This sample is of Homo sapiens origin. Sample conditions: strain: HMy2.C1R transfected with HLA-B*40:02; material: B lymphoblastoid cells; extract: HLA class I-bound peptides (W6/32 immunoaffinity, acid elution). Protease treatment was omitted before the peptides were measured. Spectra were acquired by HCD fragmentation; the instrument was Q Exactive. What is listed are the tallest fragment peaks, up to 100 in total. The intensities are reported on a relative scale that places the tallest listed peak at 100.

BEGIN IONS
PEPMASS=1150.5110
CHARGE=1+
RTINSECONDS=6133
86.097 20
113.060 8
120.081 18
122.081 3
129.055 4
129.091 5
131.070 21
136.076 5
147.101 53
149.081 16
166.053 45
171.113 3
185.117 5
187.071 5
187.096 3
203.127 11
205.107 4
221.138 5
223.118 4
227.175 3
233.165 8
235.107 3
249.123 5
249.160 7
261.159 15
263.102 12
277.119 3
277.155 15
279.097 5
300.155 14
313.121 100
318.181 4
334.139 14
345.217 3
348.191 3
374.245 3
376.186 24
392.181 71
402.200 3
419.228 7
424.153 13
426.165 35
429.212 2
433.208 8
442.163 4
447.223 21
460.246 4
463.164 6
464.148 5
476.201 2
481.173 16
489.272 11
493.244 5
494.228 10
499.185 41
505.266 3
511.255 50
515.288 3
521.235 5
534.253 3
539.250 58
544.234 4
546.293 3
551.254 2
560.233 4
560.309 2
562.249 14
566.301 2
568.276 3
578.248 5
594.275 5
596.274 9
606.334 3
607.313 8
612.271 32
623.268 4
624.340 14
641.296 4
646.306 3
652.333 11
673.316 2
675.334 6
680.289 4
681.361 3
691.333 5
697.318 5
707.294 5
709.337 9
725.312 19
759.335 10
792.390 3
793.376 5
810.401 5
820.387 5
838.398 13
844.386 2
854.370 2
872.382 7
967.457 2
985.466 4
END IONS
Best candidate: IYDFIGEFM[Oxidation]
P(correct): 99%
Theoretical neutral mass: 1149.5052 Da; Error: -1.3 ppm; Explained intensity: 67%; Source protein: BOS complex subunit TMEM147 (TMEM147, Q9BVK8); Position in protein: 64-72; Organism: Homo sapiens; Measured neutral mass: 1149.504 Da; Residues whose order the peaks leave open: I1-Y2
Matched peaks: 86.097 (L/I immonium), 120.081 (F immonium), 136.076 (Y immonium), 166.053 (y1), 171.113 (internal IG), 187.071 (internal GE), 233.165 (internal FI-28), 235.107 (internal DF-28), 249.123 (y2-64), 249.160 (a2), 261.159 (internal FI), 263.102 (internal DF), 277.119 (internal EF), 277.155 (b2), 279.097 (internal YD), 300.155 (internal IGE), 313.121 (y2), 318.181 (internal FIG), 334.139 (internal GEF), 376.186 (internal DFI), 392.181 (b3), 424.153 (y3-18), 426.165 (internal YDF), 433.208 (internal DFIG), 442.163 (y3), 447.223 (internal FIGE), 481.173 (y4-18), 499.185 (y4), 511.255 (a4), 521.235 (b4-18), 539.250 (b4), 612.271 (y5), 624.340 (a5), 652.333 (b5), 759.335 (y6), 810.401 (a7), 820.387 (b7-18), 838.398 (b7), 967.457 (b8-18), 985.466 (b8)